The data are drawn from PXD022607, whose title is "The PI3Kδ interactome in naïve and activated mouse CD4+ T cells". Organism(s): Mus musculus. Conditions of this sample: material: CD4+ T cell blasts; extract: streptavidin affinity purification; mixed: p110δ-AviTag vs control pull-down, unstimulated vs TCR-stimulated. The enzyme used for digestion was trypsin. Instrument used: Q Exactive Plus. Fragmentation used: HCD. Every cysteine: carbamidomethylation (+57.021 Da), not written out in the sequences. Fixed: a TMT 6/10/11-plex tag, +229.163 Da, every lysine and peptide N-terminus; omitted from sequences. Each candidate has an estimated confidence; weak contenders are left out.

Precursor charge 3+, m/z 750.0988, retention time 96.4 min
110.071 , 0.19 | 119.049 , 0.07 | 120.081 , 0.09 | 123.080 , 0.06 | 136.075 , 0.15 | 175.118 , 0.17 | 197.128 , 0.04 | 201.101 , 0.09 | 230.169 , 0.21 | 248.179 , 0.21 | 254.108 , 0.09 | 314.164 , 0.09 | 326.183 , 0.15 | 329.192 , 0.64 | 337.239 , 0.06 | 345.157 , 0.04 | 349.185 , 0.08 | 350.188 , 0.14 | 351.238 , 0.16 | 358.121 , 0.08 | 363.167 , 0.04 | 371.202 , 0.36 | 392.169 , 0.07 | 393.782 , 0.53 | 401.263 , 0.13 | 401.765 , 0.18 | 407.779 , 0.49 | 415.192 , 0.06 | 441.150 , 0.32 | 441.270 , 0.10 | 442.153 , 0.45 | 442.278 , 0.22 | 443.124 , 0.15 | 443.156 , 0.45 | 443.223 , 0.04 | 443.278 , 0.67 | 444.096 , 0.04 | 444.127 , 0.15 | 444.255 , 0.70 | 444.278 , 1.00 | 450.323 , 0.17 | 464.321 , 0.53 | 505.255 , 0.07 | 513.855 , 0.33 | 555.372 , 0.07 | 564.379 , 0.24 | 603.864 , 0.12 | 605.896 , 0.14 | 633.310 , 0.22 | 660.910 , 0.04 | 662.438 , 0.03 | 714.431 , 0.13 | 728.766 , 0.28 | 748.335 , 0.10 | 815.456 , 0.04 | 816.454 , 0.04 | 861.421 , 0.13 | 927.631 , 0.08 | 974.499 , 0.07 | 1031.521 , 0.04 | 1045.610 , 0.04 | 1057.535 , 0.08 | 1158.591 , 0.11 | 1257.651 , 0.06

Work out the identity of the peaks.
175.118 (y1 +R), 392.169 (y3 +CG), 505.255 (y4 +L), 633.310 (y5 +Q), 748.335 (y6 +D), 861.421 (y7 +I), 974.499 (y8 +L), 351.238 (b2++ +KN), 407.779 (b3++ +L), 927.631 (b4 +L), 464.321 (b4++), 513.855 (b5++ +V), 564.379 (b6++ +T), 1057.535 (y9-CH4SO), 1158.591 (y10-CH4SO), 1257.651 (y11-CH4SO), 555.372 (b6-H2O++), 728.766 (prec-CH4SO+++), 230.169 (intact tag)

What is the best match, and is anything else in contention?
KNLLVTM(ox)LIDQLCGR
P(correct): 99%
Could also be: none found

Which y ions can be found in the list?
y1, y3, y4, y5, y6, y7 and y8.

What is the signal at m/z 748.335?
The signal at m/z 748.335 corresponds to y6, namely the last 6 residues (DQLCGR), charge 1+.

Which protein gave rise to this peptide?
Acetyl-CoA carboxylase 1 (Acaca, Q5SWU9), residues 1036 to 1050.